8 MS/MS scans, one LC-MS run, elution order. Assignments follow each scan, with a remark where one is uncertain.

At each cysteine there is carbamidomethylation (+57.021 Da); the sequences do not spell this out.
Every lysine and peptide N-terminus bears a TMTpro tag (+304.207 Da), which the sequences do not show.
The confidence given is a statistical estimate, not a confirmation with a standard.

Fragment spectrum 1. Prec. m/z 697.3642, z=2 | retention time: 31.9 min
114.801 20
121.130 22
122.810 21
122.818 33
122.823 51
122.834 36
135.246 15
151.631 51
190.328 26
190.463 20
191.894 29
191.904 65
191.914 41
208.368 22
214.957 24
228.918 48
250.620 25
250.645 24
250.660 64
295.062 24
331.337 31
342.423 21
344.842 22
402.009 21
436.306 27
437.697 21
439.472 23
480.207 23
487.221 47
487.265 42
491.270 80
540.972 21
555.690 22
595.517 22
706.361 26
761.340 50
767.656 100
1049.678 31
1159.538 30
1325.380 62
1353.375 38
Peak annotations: no ion series assigned
Candidates: no peptide assigned

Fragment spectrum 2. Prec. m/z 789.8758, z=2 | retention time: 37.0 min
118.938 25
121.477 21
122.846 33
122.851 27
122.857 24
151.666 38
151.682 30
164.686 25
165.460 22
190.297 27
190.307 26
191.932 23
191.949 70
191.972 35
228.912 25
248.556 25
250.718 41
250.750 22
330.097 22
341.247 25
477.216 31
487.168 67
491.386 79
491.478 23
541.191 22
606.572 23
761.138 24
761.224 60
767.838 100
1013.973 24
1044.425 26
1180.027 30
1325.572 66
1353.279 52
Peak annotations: no ion series assigned
Candidates: no peptide assigned

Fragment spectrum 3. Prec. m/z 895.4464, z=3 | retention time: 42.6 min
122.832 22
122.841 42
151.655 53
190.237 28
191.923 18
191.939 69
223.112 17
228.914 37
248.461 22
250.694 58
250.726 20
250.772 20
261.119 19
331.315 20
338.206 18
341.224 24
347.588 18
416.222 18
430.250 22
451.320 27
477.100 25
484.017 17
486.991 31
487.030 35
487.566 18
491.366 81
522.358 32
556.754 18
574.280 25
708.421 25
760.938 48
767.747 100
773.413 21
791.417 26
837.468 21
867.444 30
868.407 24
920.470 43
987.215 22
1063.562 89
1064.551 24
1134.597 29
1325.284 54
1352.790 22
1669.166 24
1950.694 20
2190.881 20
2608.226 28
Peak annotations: y1 +K 451.320, y2 +A 522.358, y4 +GE 708.421, y5 +E 837.468, y7 +PE 1063.562, y8 +A 1134.597, b6 791.417, b7 +E 920.470, b6-H2O 773.413
Candidates:
  AGEASAESTGAADGAAPEEGEAK: 0.90
Bond coverage: 8 of 22
Source protein: Brain acid soluble protein 1 (Basp1, Q91XV3)

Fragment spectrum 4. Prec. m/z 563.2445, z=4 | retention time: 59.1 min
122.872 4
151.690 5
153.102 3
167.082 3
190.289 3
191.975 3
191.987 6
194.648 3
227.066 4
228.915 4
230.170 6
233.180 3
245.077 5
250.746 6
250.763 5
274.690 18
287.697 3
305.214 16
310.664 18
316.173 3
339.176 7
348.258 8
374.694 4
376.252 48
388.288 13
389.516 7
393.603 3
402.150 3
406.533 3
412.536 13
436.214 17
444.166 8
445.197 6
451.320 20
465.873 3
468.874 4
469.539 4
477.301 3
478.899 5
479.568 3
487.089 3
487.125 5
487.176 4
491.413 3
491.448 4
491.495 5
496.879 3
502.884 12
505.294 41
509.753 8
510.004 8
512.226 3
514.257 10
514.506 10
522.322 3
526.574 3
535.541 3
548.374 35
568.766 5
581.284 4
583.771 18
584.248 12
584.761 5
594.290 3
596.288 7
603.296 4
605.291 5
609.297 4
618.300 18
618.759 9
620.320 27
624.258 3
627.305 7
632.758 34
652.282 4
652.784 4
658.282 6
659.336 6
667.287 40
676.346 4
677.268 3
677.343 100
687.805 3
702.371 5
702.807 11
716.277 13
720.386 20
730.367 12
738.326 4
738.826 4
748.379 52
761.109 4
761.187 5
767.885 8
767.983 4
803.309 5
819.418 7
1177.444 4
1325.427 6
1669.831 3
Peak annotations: no ion series assigned
Candidates: no reliable match

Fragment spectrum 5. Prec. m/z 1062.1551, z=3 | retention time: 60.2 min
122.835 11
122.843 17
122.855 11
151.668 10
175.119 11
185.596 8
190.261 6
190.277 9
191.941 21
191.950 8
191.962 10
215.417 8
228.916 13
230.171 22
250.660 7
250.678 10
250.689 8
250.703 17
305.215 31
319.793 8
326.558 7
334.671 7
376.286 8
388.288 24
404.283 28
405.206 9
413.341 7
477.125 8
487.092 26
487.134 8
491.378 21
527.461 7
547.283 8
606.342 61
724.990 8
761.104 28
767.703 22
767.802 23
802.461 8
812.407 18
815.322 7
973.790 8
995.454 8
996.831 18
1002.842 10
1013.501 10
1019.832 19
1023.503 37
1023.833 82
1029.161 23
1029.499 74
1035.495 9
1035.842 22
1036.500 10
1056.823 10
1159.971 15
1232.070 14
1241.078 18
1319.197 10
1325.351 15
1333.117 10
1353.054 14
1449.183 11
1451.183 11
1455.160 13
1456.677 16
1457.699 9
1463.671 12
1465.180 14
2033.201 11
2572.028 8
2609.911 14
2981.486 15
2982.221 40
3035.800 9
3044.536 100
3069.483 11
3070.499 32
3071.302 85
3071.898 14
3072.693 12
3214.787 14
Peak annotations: y1 +R 175.119, y3 +TE 405.206, y5 +AA 547.283, y11++ 812.407, b1 +V 404.283, b3 +SD 606.342, b5 +PV 802.461, y20-H3PO4++ 1241.078, b12-H3PO4 1463.671, b22-H3PO4++ 1456.677, a1 376.286, p-H3PO4+++ 1029.499, tag ion 305.215
Candidates:
  VSDPVS[Phospho]SSESSDQEKEEEAATER: 0.35
  VSDPVSS[Phospho]SESSDQEKEEEAATER: 0.20
  VSDPVSSS[Phospho]ESSDQEKEEEAATER: 0.10
  VSDPVSSSES[Phospho]SDQEKEEEAATER: 0.05
  something else: 0.30

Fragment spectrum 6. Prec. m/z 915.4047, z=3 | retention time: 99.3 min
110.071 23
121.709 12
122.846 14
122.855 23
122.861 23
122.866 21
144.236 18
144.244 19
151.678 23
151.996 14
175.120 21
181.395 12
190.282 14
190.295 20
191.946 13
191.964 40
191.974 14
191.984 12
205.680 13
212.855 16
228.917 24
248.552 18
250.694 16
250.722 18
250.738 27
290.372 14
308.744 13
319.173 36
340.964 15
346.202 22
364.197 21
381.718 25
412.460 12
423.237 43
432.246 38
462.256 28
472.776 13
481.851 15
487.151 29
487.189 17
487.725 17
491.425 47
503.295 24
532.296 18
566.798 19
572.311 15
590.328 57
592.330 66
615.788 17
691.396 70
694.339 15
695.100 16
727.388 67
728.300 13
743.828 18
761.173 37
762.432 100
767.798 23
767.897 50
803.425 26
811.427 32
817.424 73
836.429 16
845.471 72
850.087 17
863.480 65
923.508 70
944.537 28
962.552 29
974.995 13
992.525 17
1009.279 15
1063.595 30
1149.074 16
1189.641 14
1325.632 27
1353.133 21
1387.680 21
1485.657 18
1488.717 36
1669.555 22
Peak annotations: no ion series assigned
Candidates: no peptide assigned

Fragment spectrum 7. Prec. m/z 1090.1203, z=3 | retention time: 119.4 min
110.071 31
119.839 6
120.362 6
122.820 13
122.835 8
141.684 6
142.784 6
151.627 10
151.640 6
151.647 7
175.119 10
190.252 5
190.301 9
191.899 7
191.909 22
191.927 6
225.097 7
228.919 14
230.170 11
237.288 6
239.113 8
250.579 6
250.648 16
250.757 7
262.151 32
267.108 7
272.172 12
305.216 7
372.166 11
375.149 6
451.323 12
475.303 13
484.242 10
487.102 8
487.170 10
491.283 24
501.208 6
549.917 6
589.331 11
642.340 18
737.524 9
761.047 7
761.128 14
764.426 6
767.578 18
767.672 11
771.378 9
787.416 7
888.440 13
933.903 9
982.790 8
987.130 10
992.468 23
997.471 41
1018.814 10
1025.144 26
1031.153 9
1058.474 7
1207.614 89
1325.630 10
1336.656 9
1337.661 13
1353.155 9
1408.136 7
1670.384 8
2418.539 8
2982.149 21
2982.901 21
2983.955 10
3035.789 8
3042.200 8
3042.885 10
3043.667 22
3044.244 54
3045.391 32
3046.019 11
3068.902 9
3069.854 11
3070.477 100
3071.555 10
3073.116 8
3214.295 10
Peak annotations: y1 +R 175.119, y2 +P 272.172, y5 +PCL 642.340, y6 +E 771.378, y8 +PE 997.471, y10 +PL 1207.614, y11 +E 1336.656, H immonium 110.071, tag ion 305.216, y11 13C 1337.661
Candidates:
  SS[Phospho]TCS[Phospho]SGEDSVFSHEPLPEEPCLPR: 0.10
  SS[Phospho]TCSS[Phospho]GEDSVFSHEPLPEEPCLPR: 0.10
  S[Phospho]STCS[Phospho]SGEDSVFSHEPLPEEPCLPR: 0.05
  S[Phospho]S[Phospho]TCSSGEDSVFSHEPLPEEPCLPR: 0.05
  something else: 0.70

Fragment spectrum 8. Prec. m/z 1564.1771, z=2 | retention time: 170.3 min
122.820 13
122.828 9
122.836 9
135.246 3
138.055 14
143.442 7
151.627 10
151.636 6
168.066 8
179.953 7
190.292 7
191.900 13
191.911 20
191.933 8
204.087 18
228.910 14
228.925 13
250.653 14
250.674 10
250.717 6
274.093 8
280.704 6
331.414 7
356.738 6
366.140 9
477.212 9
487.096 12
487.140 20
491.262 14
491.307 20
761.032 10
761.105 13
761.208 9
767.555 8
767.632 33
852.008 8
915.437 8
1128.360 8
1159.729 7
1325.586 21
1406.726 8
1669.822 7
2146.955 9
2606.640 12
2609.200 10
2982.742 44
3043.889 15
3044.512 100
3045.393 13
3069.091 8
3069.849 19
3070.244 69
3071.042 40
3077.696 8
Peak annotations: no ion series assigned
Candidates: no reliable match

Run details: Sample species: Mus musculus. Sample conditions: material: whole brain; time: postnatal day 21; extract: phosphopeptide immunoaffinity enrichment. Enzymatic digestion was performed using trypsin. Acquisition: HCD on Orbitrap Fusion.